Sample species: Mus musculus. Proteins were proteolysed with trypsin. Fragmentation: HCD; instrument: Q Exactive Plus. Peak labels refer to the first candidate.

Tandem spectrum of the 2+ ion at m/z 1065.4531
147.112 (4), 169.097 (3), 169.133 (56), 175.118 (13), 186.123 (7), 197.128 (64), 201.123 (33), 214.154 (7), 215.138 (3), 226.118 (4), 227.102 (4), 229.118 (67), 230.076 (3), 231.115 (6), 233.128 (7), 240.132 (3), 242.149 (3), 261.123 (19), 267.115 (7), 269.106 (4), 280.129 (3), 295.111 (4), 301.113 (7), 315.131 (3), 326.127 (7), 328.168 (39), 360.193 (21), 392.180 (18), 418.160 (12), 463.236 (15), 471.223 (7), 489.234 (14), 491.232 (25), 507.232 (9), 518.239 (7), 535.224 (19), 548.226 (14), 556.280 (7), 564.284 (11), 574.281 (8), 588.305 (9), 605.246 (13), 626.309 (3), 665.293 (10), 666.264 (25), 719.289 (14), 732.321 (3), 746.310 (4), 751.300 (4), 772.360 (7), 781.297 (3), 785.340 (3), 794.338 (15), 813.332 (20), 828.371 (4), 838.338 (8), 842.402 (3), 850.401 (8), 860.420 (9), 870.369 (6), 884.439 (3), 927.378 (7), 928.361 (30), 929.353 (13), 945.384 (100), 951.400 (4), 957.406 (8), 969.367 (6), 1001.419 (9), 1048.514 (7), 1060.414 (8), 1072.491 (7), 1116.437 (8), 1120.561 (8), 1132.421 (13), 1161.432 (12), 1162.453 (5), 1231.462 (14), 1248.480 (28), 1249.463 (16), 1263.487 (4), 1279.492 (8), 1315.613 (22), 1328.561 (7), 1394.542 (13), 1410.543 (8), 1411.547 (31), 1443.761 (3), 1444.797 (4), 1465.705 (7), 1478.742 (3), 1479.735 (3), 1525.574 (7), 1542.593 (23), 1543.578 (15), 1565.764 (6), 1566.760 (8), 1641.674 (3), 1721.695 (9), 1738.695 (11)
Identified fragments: 280.129 = y2 +FN, 548.226 = y4 +HM, 605.246 = y5 +G, 719.289 = y6 +N, 945.384 = y8 +PE, 1060.414 = y9 +D, 1248.480 = y11 +ST, 1411.547 = y12 +Y, 1542.593 = y13 +M, 1641.674 = y14 +V, 1738.695 = y15 +P, 951.400 = y16²⁺ +Y, 229.118 = b2 +VE, 392.180 = b3 +Y, 489.234 = b4 +P, 588.305 = b5 +V, 927.378 = y8-H2O, 928.361 = y8-NH3, 1231.462 = y11-NH3, 1394.542 = y12-NH3, 1525.574 = y13-NH3, 1721.695 = y15-NH3, 471.223 = b4-H2O, 201.123 = a2, 301.113 = int. ENG, 326.127 = int. GHM, 328.168 = int. PVM, 360.193 = int. YPV, 491.232 = int. YPVM, 535.224 = int. PENGH, 666.264 = int. PENGHM
Best hit: VEYPVMYSTDPENGHMFN
Estimated probability: 99%
Modified residues: none
Formula: C94H132N22O31S2
Calculated mass: 2128.8870 Da
Error: +2.2 ppm
Share of listed intensity explained: 50%
Cleavages seen: 12 of 17
Protein match: Glutathione S-transferase 3, mitochondrial (Mgst3, Q9CPU4)
Species: Mus musculus
Peptide ends: one end was not made by the enzyme
Stretches of unproven order: V1-E2, S8-T9, P11-E12, H15-M16, F17-N18